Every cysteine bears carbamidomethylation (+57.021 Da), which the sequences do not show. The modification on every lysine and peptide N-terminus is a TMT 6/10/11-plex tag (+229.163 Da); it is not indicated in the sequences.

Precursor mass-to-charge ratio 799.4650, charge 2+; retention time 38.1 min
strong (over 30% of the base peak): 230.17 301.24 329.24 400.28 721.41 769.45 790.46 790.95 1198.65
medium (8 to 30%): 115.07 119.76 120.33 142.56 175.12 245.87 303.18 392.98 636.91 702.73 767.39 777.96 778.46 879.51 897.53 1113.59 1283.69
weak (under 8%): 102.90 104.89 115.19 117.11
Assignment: VAPLGTELREGAR (strong)
Modifications: only the fixed ones | Molecular formula: C66[13C]4H121N20[15N]O21 | Monoisotopic mass: 1596.9150 Da | Intensity explained: 53% | Bond coverage: 5 of 12 | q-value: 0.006 | Protein's organism: Felis catus | Residues the ladder does not order: P3-E7, L8-E10, G11-A12
Labelled peaks: {"prec-NH3^2+": 790.95, "tag ion": 230.17, "b(2)": 400.28, "prec-H2O^2+": 790.46, "b(1)": 329.24, "a(1)": 301.24, "y(11)": 1198.65, "b(7)": 897.53, "y(3)": 303.18, "b(7)-H2O": 879.51, "y(1)": 175.12}

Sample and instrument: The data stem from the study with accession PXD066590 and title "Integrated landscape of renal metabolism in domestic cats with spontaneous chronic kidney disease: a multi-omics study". Derived from Felis catus. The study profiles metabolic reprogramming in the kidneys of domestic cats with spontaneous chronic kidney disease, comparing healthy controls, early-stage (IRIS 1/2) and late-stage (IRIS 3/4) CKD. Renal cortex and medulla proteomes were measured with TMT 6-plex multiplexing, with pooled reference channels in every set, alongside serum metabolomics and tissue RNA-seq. Conditions of this sample: material: kidney medulla. The proteins underwent trypsin digestion. The mass spectrometer used for acquisition was Orbitrap Fusion Lumos.